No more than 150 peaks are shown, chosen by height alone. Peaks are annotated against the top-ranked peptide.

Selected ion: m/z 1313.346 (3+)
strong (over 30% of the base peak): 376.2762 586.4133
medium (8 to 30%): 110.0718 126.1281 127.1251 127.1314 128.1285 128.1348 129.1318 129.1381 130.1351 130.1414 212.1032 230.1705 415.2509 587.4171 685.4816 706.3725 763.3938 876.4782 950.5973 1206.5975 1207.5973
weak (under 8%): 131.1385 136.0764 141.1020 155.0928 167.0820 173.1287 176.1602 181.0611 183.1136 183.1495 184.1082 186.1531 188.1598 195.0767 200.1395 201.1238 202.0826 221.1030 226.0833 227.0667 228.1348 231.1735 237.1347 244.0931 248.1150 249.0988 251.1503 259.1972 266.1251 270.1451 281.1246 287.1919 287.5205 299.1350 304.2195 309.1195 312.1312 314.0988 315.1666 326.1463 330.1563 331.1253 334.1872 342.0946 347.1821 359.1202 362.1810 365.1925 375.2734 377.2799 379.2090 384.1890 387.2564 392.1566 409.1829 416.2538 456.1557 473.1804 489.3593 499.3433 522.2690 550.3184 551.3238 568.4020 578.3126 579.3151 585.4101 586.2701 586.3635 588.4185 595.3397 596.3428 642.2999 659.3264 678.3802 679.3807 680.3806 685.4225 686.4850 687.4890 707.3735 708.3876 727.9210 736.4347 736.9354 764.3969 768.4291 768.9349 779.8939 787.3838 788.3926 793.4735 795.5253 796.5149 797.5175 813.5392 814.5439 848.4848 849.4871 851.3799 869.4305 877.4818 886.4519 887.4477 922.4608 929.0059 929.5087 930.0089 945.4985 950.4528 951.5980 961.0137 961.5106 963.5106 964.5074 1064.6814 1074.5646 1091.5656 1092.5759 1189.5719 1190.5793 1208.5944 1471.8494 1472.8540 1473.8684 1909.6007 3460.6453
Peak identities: y1 = 376.28, y2 = 489.36, y3 = 586.41, y4 = 685.48, y5 = 813.54, y6 = 950.60, y11(2+) = 768.43, b1 = 287.19, b2 = 415.25, b3 = 578.31, b4 = 706.37, b5 = 763.39, b6 = 876.48, b7 = 963.51, b8 = 1091.57, b9 = 1206.60, y3-18 = 568.40, y5-17 = 796.51, y11-64 = 1471.85, y11-64(2+) = 736.43, b7-18 = 945.50, b9-17 = 1189.57, a1 = 259.20, a2 = 387.26, a3 = 550.32, a4 = 678.38, a6 = 848.48, LS-28 internal = 173.13, LS-18 internal = 183.11, PN-28 internal = 184.11, NL-28 internal = 200.14, LS internal = 201.12, NS internal = 202.08, PN internal = 212.10, NL internal = 228.13, QD internal = 244.09, IH internal = 251.15, HQ internal = 266.13, PNS-18 internal = 281.12, PNS internal = 299.14, NSL internal = 315.17, PNN internal = 326.15, SQD internal = 331.13, DQD internal = 359.12, HQV internal = 365.19, IHQ internal = 379.21, PNNM(ox) internal = 473.18, PNNM(ox)I internal = 586.27, immonium H = 110.07, immonium Y = 136.08, tag ion = 230.17, reporter = 126.13, reporter = 127.13, reporter = 127.13, reporter = 128.13, reporter = 128.13, reporter = 129.13, reporter = 129.14, reporter = 130.14, reporter = 130.14, reporter = 131.14, tag ion isotope = 231.17, y1 isotope = 377.28, b2 isotope = 416.25, a3 isotope = 551.32, b3 isotope = 579.32, y3 isotope = 587.42, y3 2nd isotope = 588.42, a4 isotope = 679.38, a4 2nd isotope = 680.38, y4 isotope = 686.49, y4 2nd isotope = 687.49, b4 isotope = 707.37, b5 isotope = 764.40, y5-17 isotope = 797.52, y5 isotope = 814.54, a6 isotope = 849.49, b6 isotope = 877.48, y6 isotope = 951.60, b7 isotope = 964.51, b8 isotope = 1092.58, b9-17 isotope = 1190.58, b9 isotope = 1207.60, b9 2nd isotope = 1208.59, y11-64 isotope = 1472.85, y11-64 2nd isotope = 1473.87
Plausible peptides: {"(tmt)-GQYQGLSQDPNSLSNLDQDLPNNM(ox)IHQVPIK(tmt)": "99%"}
Modifications: a TMT 6/10/11-plex tag on the N-terminus, oxidation on M24 and a TMT 6/10/11-plex tag on K31
Backbone bonds with an ion: 16 of 30
Protein match: UDP-glucose:glycoprotein glucosyltransferase 1 (Uggt1, Q6P5E4)
Location: 1436-1466
Taxon: Mus musculus
Precursor neutral mass: 3937.016 Da
Order taken from the database: P10-L20, P21-I25

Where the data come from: The sample was prepared from Mus musculus. The sample: strain: C57BL/6 background; material: tibialis anterior muscle; health: mixed: healthy and Duchenne muscular dystrophy models; time: 80 weeks of age; multiplexed genotypes: wild type, mdx, mdx52 (3 mice each); fraction: IEF fraction 43. Digested with trypsin. The instrument in this experiment was Q Exactive; ions were fragmented by HCD.